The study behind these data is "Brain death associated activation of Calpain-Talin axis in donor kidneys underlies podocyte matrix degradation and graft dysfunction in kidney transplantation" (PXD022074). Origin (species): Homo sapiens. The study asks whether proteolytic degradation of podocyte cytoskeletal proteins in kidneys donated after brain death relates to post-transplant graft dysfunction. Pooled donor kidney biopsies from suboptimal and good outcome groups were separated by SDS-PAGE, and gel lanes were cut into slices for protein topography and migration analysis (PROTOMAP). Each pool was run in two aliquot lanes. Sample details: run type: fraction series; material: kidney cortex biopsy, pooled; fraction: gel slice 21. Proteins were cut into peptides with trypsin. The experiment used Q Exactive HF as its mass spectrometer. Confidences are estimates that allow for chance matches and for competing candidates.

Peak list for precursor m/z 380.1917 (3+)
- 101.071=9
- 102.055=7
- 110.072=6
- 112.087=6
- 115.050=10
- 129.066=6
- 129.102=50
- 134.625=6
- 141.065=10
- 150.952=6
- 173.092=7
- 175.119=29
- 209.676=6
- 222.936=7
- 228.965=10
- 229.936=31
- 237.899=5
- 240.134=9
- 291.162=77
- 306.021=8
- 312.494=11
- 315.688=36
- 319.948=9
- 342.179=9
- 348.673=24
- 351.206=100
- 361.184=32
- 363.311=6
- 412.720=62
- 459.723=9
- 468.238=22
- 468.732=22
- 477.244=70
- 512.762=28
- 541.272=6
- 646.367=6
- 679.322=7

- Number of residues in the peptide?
  It has 10 residues.

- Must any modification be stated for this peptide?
  Yes, it is modified: deamidation on N6.

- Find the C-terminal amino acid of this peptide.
  Arginine (R).

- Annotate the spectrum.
  175.119 is y1; 291.162 is y4 2+; 348.673 is y5 2+; 412.720 is y6 2+; 477.244 is y7 2+; 512.762 is y8 2+; 342.179 is y8 3+; 541.272 is y9 2+; 361.184 is y9 3+; 115.050 is b2; 679.322 is y5-NH3; 468.238 is y7-H2O 2+; 468.732 is y7-NH3 2+; 101.071 is int. GA-CO; 129.066 is int. GA; 102.055 is imm(E); 112.087 is imm(R-NH3)

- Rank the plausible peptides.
  GGAEKN(+0.98)SYRR
Assignment confidence: very high, 98%